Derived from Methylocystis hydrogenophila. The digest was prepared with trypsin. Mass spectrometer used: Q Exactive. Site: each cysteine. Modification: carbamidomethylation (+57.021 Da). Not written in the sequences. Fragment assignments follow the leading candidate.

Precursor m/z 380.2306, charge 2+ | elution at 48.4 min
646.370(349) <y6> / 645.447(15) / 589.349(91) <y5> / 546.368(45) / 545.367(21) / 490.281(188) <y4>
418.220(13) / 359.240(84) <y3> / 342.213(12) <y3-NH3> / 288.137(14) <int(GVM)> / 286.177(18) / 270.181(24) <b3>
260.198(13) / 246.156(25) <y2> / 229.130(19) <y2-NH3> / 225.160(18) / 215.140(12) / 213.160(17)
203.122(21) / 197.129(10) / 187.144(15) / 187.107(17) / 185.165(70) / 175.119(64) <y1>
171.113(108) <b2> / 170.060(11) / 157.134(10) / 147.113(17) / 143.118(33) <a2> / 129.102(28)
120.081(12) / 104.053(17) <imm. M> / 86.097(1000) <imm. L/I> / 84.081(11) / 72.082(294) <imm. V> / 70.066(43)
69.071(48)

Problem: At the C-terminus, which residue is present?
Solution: Arginine (R).

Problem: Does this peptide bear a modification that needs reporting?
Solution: No.

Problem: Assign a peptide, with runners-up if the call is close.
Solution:
- IGVMLAR (high)

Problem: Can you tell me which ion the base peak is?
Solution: The ion observed at m/z 86.097 is imm. L/I. It represents the immonium ion of leucine or isoleucine.

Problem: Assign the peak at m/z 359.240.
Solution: At m/z 359.240: y3, corresponding to the last 3 residues (LAR), charge 1+.